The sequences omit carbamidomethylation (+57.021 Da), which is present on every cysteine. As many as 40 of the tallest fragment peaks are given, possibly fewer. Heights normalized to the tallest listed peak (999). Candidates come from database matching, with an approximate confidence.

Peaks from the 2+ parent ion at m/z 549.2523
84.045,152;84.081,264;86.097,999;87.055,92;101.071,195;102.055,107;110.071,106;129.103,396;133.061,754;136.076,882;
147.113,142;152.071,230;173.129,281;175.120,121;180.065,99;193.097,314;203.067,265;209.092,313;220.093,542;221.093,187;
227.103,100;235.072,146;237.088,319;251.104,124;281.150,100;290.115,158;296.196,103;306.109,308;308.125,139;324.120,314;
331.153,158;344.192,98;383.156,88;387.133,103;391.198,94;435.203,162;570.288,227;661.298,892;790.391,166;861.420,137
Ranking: unknown

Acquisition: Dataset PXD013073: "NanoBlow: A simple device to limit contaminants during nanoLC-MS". Taxon: Mus musculus. The study tests a simple gas-curtain device (NanoBlow) that keeps contaminant ions out of the mass spectrometer inlet during nanoLC-MS. A mouse brain tryptic digest was injected repeatedly at two peptide loads to follow contaminant build-up and peptide identifications over many injections. Whole mouse brain lysed in SDC, reduced/alkylated, trypsin digested, HLB-SPE cleanup; Easy-nLC 1000 with 7 cm C18-AQ column, 12 or 120 min gradients, Q Exactive positive mode, top-15 DDA HCD. Conditions of this sample: material: brain tryptic digest; dose: 100 ng peptide injected. The enzyme used for digestion was trypsin. The fragmentation method was HCD, and the measurements were made on Q Exactive.